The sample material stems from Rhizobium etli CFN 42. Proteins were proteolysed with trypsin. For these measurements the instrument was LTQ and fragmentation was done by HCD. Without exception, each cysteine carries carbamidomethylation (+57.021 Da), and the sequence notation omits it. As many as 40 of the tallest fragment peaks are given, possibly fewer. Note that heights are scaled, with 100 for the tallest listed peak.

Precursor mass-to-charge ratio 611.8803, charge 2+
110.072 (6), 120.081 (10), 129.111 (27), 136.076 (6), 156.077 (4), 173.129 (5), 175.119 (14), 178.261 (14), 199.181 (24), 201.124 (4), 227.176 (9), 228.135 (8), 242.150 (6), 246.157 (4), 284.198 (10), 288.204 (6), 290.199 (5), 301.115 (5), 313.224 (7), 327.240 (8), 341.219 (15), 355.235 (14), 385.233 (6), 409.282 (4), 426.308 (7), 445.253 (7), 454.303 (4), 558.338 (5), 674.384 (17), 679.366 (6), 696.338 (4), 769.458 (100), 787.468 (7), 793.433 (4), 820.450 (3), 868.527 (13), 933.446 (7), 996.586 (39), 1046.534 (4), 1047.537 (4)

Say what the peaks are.
175.119 (y1), 199.181 (a2), 227.176 (b2), 228.135 (int(GAV)), 242.150 (int(LGA)), 284.198 (b3), 288.204 (y2), 327.240 (a4), 341.219 (int(LGAV)), 355.235 (b4), 385.233 (y7^2), 426.308 (a5), 454.303 (b5), 769.458 (y7), 868.527 (y8), 996.586 (y10)

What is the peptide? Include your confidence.
LLGAVPAALELR
Est. probability: 99%

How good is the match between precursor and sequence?
Theoretical m/z 611.8795; mass error +1.3 ppm.